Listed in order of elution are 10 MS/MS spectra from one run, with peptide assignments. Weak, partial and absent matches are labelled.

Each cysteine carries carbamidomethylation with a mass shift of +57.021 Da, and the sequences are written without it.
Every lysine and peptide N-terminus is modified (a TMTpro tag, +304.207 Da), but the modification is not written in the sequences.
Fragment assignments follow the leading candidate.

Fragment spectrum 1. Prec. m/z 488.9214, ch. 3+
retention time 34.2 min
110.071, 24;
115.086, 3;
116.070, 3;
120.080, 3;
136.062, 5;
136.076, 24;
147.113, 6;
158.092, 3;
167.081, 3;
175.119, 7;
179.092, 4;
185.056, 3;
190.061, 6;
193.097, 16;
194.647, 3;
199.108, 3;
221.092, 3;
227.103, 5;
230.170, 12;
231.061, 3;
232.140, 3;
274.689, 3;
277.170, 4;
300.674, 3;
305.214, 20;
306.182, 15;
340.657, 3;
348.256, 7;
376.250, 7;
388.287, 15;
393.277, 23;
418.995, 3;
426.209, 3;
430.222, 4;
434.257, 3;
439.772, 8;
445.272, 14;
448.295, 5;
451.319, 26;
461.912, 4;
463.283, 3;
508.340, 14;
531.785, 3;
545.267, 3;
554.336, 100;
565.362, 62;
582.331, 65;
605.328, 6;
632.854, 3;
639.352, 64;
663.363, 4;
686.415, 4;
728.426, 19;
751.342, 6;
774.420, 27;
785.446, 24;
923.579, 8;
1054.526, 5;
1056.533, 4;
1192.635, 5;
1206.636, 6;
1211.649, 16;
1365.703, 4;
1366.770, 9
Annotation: y1 at 451.319 | y2 at 508.340 | y3 at 565.362 | y4 at 728.426 | y5 at 785.446 | b1 at 376.250 | b3 2+ at 340.657 | b2-H3PO4 at 445.272 | b3-H3PO4 at 582.331 | b4-H3PO4 at 639.352 | b6-H3PO4 2+ at 430.222 | a1 at 348.256 | internal GY-CO at 193.097 | internal GY at 221.092 | H immonium at 110.071 | Y immonium at 136.076 | whole tag at 305.214
Match: AS[Phospho]HGYGGK
Confidence in the match: high, 99%
Modified residues: phosphorylation on S2
Share of listed intensity explained: 51%

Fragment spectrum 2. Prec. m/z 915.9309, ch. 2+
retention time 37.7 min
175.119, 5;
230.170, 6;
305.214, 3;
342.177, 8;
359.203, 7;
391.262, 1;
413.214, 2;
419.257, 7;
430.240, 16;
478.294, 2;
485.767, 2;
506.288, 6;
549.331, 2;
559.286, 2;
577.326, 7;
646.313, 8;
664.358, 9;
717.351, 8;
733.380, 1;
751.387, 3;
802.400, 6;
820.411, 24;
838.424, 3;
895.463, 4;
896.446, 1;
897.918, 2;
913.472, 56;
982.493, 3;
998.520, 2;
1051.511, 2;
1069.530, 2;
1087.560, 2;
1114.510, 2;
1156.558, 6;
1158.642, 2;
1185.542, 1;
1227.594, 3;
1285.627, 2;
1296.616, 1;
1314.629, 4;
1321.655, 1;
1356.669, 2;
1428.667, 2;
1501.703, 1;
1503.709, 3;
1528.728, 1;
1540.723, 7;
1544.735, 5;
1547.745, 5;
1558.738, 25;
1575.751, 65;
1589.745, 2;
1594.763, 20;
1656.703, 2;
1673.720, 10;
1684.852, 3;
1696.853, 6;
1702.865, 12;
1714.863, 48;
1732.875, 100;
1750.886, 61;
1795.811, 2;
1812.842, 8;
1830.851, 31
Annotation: y1 at 175.119 | y3 at 359.203 | y4 at 430.240 | y5 at 559.286 | y6 at 646.313 | y7 at 717.351 | y9 at 913.472 | b1 at 419.257 | b2 at 506.288 | b3 at 577.326 | b4 at 664.358 | b5 at 751.387 | b8 at 1114.510 | b9 at 1185.542 | y3-NH3 at 342.177 | y4-NH3 at 413.214 | y9-H2O at 895.463 | y9-NH3 at 896.446 | y10-H3PO4 at 982.493 | y11-H3PO4 at 1069.530 | y12-H3PO4 at 1156.558 | y13-H3PO4 at 1227.594 | y14-H3PO4 at 1314.629 | b5-H2O at 733.380 | b6-H3PO4 at 820.411 | b9-H3PO4 at 1087.560 | a1 at 391.262 | a2 at 478.294 | a3 at 549.331 | prec at 1830.851 | whole tag at 305.214
Match: NSASSS[Phospho]PVASEAPSR
Confidence in the match: high, 98%
Modified residues: phosphorylation on S6
Share of listed intensity explained: 36%

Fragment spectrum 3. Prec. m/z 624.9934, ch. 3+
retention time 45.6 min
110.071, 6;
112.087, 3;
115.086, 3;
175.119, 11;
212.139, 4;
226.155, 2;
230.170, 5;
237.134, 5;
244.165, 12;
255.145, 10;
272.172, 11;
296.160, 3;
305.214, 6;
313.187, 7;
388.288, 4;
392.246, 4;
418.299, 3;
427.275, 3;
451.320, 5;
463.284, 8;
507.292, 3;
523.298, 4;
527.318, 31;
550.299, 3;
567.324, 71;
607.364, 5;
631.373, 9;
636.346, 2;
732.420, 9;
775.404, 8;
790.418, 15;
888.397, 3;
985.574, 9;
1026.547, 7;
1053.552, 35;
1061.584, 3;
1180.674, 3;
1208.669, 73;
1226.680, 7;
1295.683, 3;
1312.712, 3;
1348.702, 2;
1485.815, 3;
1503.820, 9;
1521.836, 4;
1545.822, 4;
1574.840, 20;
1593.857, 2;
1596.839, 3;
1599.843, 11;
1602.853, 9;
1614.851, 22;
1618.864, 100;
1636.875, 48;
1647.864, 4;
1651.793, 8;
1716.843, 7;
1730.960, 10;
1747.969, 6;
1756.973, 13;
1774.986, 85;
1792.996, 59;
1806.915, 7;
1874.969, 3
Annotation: y1 at 175.119 | y2 at 272.172 | y5 at 567.324 | y8 at 888.397 | b1 at 392.246 | b2 at 463.284 | b4 at 631.373 | b5 at 732.420 | b7 at 985.574 | y2-NH3 at 255.145 | y5-NH3 at 550.299 | y6-H3PO4 at 636.346 | y8-H3PO4 at 790.418 | y13-H3PO4 at 1312.712 | b10-H3PO4 at 1208.669 | b13-H3PO4 at 1503.820 | internal PPT at 296.160 | internal PATPR at 523.298 | R-NH3 immonium at 112.087 | whole tag at 305.214
Match: SAPATPRPGS[Phospho]PPTPR
Confidence in the match: high, 99%
Modified residues: phosphorylation on S10
Share of listed intensity explained: 31%

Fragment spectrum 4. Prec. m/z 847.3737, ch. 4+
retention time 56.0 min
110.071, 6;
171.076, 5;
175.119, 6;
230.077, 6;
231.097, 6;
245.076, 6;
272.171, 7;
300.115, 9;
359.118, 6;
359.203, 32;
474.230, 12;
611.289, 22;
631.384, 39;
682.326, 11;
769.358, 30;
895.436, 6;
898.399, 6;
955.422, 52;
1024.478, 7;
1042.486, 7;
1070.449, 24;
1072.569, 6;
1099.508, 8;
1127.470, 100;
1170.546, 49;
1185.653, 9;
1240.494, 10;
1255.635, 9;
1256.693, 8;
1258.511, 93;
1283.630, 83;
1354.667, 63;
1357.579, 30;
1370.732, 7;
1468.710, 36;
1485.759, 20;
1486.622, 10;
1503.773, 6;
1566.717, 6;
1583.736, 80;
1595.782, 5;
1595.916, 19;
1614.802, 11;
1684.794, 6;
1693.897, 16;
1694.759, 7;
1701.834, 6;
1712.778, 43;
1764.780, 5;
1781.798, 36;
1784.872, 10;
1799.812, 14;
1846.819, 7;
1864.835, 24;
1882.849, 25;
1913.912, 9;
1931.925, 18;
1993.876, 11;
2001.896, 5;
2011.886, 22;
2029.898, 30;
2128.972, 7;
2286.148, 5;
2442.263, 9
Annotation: y1 at 175.119 | y2 at 272.171 | y3 at 359.203 | y4 at 474.230 | y5 at 611.289 | y6 at 682.326 | y7 at 769.358 | y8 at 898.399 | y9 at 955.422 | y10 at 1070.449 | y11 at 1127.470 | y12 at 1258.511 | y13 at 1357.579 | y14 at 1486.622 | b6 at 1042.486 | b7 at 1099.508 | b8 at 1170.546 | b9 at 1283.630 | b10 at 1354.667 | b11 at 1468.710 | b12 at 1583.736 | b13 at 1712.778 | b14 at 1799.812 | b16 at 2029.898 | b17 at 2128.972 | y12-H2O at 1240.494 | b3-H3PO4 at 631.384 | b5-H2O at 895.436 | b6-H2O at 1024.478 | b8-H3PO4 at 1072.569 | b9-H3PO4 at 1185.653 | b10-H3PO4 at 1256.693 | b11-H3PO4 at 1370.732 | b12-H3PO4 at 1485.759 | b12-NH3 at 1566.717 | b13-H3PO4 at 1614.802 | b13-H2O at 1694.759 | b14-H3PO4 at 1701.834 | b14-H2O at 1781.798 | b15-H2O at 1882.849 | b16-H3PO4 at 1931.925 | b16-H2O at 2011.886 | a9 at 1255.635 | a13 at 1684.794 | a16 at 2001.896 | internal ND at 230.077 | internal TE at 231.097 | internal DE at 245.076 | internal NDE at 359.118 | H immonium at 110.071
Match: RTS[Phospho]PSEGALANDESTEVMGDGESAHDSPR
Confidence in the match: fairly high, 90%
Other candidates: RT[Phospho]SPSEGALANDESTEVMGDGESAHDSPR (very low, 5%)
Modified residues: phosphorylation on S3
Share of listed intensity explained: 89%
Species: Rattus norvegicus

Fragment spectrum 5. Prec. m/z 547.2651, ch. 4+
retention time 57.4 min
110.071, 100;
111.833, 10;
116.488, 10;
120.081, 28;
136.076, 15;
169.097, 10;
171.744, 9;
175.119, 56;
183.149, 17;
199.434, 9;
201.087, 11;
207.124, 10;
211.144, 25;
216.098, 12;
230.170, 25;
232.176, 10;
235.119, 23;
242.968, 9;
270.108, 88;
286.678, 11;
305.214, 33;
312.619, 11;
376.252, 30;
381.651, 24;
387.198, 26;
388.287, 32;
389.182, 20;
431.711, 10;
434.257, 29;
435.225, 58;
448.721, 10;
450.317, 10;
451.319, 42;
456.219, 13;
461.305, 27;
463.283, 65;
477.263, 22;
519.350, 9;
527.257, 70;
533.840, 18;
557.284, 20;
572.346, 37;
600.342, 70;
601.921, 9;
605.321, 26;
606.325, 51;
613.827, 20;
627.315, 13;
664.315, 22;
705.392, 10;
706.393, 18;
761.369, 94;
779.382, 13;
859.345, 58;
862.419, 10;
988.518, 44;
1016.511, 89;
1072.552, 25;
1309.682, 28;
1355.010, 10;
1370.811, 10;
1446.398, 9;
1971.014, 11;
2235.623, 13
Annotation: y1 at 175.119 | y3 at 387.198 | y6 2+ at 381.651 | y7 at 859.345 | b1 at 376.252 | b2 at 463.283 | b3 at 600.342 | b6 2+ at 435.225 | b7 at 1016.511 | b8 2+ at 557.284 | b9 2+ at 613.827 | y4-H3PO4 at 456.219 | y5-H3PO4 at 527.257 | y6-H3PO4 at 664.315 | y7-H3PO4 at 761.369 | y8-H3PO4 at 862.419 | y8-H3PO4 2+ at 431.711 | y10-H3PO4 at 1072.552 | b10-H2O at 1309.682 | a3 at 572.346 | a7 at 988.518 | internal PL-CO at 183.149 | internal HP-CO at 207.124 | internal PL at 211.144 | internal HP at 235.119 | internal PGD at 270.108 | internal PGDFPL at 627.315 | H immonium at 110.071 | F immonium at 120.081 | whole tag at 305.214
Match: ASHPGDFPLTPHAS[Phospho]PDR
Confidence in the match: high, 99%
Modified residues: phosphorylation on S14
Share of listed intensity explained: 69%
Species: Rattus norvegicus

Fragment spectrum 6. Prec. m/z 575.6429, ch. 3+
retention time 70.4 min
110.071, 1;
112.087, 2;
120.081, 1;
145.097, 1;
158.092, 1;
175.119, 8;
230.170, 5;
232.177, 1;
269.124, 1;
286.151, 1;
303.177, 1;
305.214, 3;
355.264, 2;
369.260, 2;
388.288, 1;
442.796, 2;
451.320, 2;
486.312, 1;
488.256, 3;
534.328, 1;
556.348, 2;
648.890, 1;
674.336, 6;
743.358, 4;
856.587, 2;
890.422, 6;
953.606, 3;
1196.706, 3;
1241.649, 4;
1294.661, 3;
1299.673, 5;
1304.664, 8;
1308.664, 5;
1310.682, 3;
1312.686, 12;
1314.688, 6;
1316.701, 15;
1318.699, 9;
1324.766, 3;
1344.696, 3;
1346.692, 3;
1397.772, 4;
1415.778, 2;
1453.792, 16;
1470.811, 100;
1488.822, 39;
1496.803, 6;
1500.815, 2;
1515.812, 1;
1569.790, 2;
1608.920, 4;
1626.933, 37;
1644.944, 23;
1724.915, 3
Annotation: y1 at 175.119 | y2 at 303.177 | y4 at 488.256 | y5 at 674.336 | b1 2+ at 369.260 | b2 2+ at 442.796 | y1-NH3 at 158.092 | y2-NH3 at 286.151 | y6-H3PO4 at 743.358 | y7-H3PO4 at 890.422 | b3-H3PO4 at 953.606 | b5-H3PO4 at 1196.706 | b6-H3PO4 at 1324.766 | a2 at 856.587 | prec at 1724.915 | R-NH3 immonium at 112.087 | F immonium at 120.081 | whole tag at 305.214
Match: KFS[Phospho]WGQQR
Confidence in the match: fairly high, 90%
Modified residues: phosphorylation on S3
Share of listed intensity explained: 14%
Species: Rattus norvegicus

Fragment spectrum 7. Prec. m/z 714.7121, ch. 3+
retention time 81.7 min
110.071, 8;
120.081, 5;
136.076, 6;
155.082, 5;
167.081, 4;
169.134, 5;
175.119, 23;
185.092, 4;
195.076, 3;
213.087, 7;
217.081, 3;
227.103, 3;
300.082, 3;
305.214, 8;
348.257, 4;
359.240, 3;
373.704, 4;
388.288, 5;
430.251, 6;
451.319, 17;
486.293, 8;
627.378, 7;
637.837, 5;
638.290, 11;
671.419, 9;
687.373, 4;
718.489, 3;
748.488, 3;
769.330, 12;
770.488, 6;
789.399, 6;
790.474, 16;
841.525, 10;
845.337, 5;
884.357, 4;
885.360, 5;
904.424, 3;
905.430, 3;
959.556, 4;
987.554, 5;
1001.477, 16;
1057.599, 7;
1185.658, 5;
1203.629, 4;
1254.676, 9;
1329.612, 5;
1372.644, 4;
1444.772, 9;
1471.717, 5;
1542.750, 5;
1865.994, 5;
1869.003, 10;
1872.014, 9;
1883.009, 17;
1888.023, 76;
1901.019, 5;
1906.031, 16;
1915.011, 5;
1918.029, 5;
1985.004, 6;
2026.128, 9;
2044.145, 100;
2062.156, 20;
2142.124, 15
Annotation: y1 at 175.119 | y3 at 359.240 | y6 at 671.419 | y7 at 770.488 | y8 at 841.525 | y10 at 1057.599 | y11 at 1185.658 | b4 at 790.474 | b9 at 1372.644 | b10 at 1471.717 | b11 at 1542.750 | y12-H3PO4 at 1254.676 | b5-H3PO4 2+ at 430.251 | b6-H3PO4 at 987.554 | b8-H3PO4 at 1203.629 | b9-H3PO4 2+ at 637.837 | b10-H3PO4 2+ at 687.373 | b11-H3PO4 at 1444.772 | prec at 2142.124 | whole tag at 305.214
Match: LRTDS[Phospho]QSEAVAIQAIR
Confidence in the match: high, 99%
Modified residues: phosphorylation on S5
Share of listed intensity explained: 25%
Species: Rattus norvegicus

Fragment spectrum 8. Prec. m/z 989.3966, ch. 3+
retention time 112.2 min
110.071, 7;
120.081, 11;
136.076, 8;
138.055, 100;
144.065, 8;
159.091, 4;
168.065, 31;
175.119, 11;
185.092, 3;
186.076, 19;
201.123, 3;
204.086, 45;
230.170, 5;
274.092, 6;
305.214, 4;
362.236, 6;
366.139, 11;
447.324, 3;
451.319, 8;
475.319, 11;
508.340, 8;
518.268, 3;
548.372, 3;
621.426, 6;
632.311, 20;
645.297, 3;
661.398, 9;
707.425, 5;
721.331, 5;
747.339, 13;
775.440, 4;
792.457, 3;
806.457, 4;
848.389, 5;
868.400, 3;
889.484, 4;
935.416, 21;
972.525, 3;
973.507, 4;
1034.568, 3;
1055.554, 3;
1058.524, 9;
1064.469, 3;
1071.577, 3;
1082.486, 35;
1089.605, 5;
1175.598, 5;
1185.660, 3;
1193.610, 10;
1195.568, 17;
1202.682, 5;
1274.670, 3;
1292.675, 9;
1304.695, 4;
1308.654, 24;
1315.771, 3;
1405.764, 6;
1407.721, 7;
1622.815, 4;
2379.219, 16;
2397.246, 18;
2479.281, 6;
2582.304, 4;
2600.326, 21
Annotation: y1 at 175.119 | y5 at 747.339 | y8 at 1058.524 | b1 at 362.236 | b4 at 721.331 | b5 at 868.400 | F immonium at 120.081 | W immonium at 159.091 | whole tag at 305.214
Match: GDEDFQS[Phospho]DSDS[Phospho]FNPTLWEEQR
Confidence in the match: very low, 35%
Other candidates: GDEDFQS[Phospho]DS[Phospho]DSFNPTLWEEQR (very low, 30%); GDEDFQSDS[Phospho]DS[Phospho]FNPTLWEEQR (very low, 20%)

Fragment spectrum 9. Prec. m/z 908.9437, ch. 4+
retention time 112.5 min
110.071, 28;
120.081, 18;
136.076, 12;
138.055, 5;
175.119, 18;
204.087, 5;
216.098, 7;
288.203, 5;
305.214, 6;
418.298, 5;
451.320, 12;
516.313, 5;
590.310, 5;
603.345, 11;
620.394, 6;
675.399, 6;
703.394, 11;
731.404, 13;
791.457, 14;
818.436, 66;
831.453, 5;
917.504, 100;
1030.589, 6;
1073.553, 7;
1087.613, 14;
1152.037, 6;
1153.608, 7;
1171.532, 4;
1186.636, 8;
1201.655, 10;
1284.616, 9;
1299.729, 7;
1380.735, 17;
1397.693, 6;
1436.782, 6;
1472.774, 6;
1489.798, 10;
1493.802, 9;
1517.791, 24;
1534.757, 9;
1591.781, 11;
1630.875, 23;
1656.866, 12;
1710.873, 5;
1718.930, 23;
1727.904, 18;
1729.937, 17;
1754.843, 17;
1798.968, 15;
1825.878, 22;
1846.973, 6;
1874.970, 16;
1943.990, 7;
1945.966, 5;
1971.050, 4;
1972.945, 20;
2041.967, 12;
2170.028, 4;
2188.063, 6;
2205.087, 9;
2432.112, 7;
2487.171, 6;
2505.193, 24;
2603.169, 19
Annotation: y1 at 175.119 | y2 at 288.203 | y4 at 516.313 | y5 at 603.345 | y6 at 731.404 | y7 at 818.436 | y8 at 917.504 | y9 at 1030.589 | y10 at 1087.613 | y11 at 1201.655 | y18 at 2041.967 | b7 at 1171.532 | b8 at 1284.616 | b9 at 1397.693 | b10 at 1534.757 | b11 at 1591.781 | b12 at 1754.843 | b13 at 1825.878 | b14 at 1972.945 | b17 2+ at 1152.037 | b18 at 2432.112 | b20 at 2603.169 | b3-H3PO4 at 590.310 | b4-H3PO4 at 703.394 | b5-H3PO4 at 831.453 | b7-H3PO4 at 1073.553 | b8-H3PO4 at 1186.636 | b9-H3PO4 at 1299.729 | b10-H3PO4 at 1436.782 | b11-H3PO4 at 1493.802 | b12-H3PO4 at 1656.866 | b13-H3PO4 at 1727.904 | b14-H3PO4 at 1874.970 | b16-H2O at 2170.028 | b17-H3PO4 at 2205.087 | b20-H3PO4 at 2505.193 | internal SQ at 216.098 | H immonium at 110.071 | F immonium at 120.081 | Y immonium at 136.076 | whole tag at 305.214
Match: S[Phospho]ESLQQNLLHGYAFSQDENGIVSQSEVIR
Confidence in the match: medium, 70%
Other candidates: SES[Phospho]LQQNLLHGYAFSQDENGIVSQSEVIR (very low, 30%)
Species: Rattus norvegicus

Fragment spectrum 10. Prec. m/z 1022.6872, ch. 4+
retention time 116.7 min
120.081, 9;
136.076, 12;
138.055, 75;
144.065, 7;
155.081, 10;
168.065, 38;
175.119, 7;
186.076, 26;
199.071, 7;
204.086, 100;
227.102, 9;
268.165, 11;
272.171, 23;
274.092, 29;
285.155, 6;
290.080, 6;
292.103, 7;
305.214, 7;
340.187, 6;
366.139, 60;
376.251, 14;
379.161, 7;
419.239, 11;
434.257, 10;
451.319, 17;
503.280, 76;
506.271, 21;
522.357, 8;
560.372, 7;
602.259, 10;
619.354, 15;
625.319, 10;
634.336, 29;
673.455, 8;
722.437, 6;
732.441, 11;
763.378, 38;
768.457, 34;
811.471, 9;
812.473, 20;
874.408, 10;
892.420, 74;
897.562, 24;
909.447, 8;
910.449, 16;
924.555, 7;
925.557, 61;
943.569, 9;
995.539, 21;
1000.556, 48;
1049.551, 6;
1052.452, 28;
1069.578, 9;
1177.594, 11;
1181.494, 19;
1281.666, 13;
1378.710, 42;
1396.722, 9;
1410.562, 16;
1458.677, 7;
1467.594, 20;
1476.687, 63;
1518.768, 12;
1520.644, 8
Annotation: y1 at 175.119 | y2 at 272.171 | y3 at 419.239 | y4 at 506.271 | y5 at 619.354 | y6 at 732.441 | y9 at 1000.556 | y13 at 1476.687 | b1 at 376.251 | b3 at 634.336 | b4 at 763.378 | b5 at 892.420 | b6 at 1052.452 | b7 at 1181.494 | b9 at 1410.562 | b10 at 1467.594 | y10-H3PO4 at 1069.578 | y12-H3PO4 at 1281.666 | y13-H3PO4 at 1378.710 | y13-H2O at 1458.677 | b5-H2O at 874.408 | internal GNL at 285.155 | F immonium at 120.081 | Y immonium at 136.076 | whole tag at 305.214
Match: AEEEECENDGVGGGLLCS[Phospho]YGTPPDS[Phospho]PGNLLSFPR
Confidence in the match: low, 60%
Other candidates: AEEEECENDGVGGGLLCSYGT[Phospho]PPDS[Phospho]PGNLLSFPR (very low, 20%); AEEEECENDGVGGGLLCSY[Phospho]GTPPDS[Phospho]PGNLLSFPR (very low, 15%)
Species: Rattus norvegicus

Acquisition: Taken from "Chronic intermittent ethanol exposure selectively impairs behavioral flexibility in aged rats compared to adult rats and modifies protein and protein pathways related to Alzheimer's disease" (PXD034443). Sample: Rattus norvegicus. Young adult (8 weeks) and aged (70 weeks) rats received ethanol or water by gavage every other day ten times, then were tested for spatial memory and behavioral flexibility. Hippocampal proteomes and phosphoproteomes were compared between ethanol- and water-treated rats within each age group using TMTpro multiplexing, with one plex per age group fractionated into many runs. Sample conditions: material: hippocampus; time: young adult (8 weeks old at start); extract: phosphopeptide enrichment; tmt mix: ethanol gavage and water gavage rats; fraction: 3. The enzyme used for digestion was trypsin. MS/MS acquired on Q Exactive HF.